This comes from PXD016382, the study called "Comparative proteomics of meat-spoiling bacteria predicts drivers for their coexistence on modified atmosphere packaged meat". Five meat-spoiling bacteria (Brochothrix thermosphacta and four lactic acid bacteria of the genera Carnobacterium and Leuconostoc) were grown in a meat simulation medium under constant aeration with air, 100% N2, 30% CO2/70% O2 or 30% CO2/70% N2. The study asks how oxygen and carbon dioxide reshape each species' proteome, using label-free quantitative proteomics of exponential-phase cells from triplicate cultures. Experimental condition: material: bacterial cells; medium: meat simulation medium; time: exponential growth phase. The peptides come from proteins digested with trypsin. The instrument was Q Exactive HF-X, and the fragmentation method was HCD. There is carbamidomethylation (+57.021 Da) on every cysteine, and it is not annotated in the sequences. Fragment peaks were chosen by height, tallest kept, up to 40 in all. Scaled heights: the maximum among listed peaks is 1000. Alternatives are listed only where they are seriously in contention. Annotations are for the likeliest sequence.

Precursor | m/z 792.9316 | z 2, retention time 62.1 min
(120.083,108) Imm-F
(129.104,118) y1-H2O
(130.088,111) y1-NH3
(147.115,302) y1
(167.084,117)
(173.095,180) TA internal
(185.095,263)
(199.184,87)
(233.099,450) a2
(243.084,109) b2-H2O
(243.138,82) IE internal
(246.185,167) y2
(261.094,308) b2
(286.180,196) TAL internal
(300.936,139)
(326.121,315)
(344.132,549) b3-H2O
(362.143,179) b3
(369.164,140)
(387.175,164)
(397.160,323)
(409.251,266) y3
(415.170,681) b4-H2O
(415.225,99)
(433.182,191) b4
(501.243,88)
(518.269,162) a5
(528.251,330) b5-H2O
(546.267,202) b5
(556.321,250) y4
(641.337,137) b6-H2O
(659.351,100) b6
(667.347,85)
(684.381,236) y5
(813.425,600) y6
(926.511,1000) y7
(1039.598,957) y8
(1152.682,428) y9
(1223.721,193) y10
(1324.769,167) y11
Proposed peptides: {"EMTALLIEQFYVK": 0.99}
Modified residues: none
Monoisotopic mass: 1583.8269 Da
Matched intensity: 83%
Cleavages seen: 11 of 12
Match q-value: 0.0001
Source protein: DEAD-box ATP-dependent RNA helicase CshA (cshA, A0A2X0QDV6)
Position in protein: 209-221